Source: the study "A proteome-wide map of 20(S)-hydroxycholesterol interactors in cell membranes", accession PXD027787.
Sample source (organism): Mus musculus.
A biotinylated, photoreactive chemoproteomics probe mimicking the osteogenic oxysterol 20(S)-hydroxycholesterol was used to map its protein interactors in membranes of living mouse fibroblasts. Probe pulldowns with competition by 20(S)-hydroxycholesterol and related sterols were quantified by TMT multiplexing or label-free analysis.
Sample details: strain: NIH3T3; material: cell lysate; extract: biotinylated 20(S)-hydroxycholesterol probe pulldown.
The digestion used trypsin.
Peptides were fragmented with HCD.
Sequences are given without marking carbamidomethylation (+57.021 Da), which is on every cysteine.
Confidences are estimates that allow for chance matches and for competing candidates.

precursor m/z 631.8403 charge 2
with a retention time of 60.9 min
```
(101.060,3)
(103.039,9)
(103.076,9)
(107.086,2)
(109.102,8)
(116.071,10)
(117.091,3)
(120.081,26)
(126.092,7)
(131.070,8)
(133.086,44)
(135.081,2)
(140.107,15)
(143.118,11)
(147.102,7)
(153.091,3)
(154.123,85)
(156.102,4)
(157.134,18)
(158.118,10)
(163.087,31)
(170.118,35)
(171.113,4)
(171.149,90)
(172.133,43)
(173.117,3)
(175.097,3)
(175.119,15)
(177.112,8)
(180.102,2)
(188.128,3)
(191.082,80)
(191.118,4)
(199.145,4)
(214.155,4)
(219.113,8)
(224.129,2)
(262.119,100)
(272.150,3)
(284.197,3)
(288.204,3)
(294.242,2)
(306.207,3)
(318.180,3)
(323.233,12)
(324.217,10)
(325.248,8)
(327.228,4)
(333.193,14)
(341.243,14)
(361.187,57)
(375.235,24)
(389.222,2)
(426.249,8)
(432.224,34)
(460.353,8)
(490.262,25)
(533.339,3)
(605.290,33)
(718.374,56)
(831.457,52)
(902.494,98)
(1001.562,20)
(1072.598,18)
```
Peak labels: F immonium at 120.081; int. AV-CO at 143.118; a1 at 163.087; int. AV at 171.113; y1 at 175.119; b1 at 191.082; b2 at 262.119; int. VAL at 284.197; y2 at 288.204; a3 at 333.193; b3 at 361.187; y3 at 375.235; b4 at 432.224; y4 at 490.262; y5 at 605.290; y6 at 718.374; y7 at 831.457; y8 at 902.494; y9 at 1001.562; y10 at 1072.598
Hits:
1. [Carbamyl]-FAVALLDDSIR - fairly high
Calculated mass: 1261.6667 Da
Matched intensity: 57%
Cleavages seen: 10 of 10
Protein's organism: Mus musculus
Neutral mass: 1261.666 Da
Residues the ladder does not order: none